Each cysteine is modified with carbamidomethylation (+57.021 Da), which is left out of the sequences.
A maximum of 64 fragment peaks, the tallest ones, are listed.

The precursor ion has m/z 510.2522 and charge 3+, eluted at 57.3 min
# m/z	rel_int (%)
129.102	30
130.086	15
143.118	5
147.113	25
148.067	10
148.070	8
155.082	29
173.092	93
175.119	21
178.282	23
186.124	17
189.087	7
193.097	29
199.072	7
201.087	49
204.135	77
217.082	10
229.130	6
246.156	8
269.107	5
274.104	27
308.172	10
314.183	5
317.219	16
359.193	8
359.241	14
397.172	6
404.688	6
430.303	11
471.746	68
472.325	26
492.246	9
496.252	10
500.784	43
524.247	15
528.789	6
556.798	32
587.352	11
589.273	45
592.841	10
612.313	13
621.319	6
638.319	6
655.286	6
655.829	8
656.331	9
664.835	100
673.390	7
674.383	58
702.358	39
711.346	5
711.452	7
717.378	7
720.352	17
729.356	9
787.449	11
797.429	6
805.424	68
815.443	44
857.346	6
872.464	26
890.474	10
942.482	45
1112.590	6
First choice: AESEGLHMSDILAR (confidence 0.99)
PTMs: none | Elemental formula: C63H105N19O23S | Theoretical neutral mass: 1527.7351 Da | Error: -0.2 ppm | Matched intensity: 53% | Order not shown by the fragments: G5-L6
Assigned peaks:
ion	m/z
y1	175.12
y2	246.16
y3	359.24
y4	472.33
y5	587.35
y6	674.38
y7	805.42
y8	942.48
y8++	471.75
y10	1112.59
y10++	556.80
y11++	621.32
y12++	664.84
y13++	729.36
b2	201.09
y2-NH3	229.13
y11-H2O++	612.31
y12-H2O++	655.83
y13-H2O++	720.35
a2	173.09
int. ES-CO	189.09
int. ES-H2O	199.07
int. ES	217.08
int. HM	269.11
int. SEG	274.10
int. GLH	308.17
y12-H2O++ isotope	656.33

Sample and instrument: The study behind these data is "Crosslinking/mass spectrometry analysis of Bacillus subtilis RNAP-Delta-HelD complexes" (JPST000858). Crosslinking mass spectrometry was used to probe how binding of the delta subunit and HelD reshapes Bacillus subtilis RNA polymerase. RNAP purified from a helD/rpoE deletion strain was assembled alone, with delta, with HelD, or with both. Each complex was crosslinked with sulfo-SDA and analysed unfractionated and as size-exclusion fractions enriched for crosslinked peptides. Conditions of this sample: organism: Bacillus subtilis; material: purified RNA polymerase complex; genotype: RNAP from helD and rpoE (delta) deletion strain; treatment: none (RNAP alone); extract: unfractionated digest (10%). Digestion: trypsin. The peptides were measured on Orbitrap Fusion Lumos.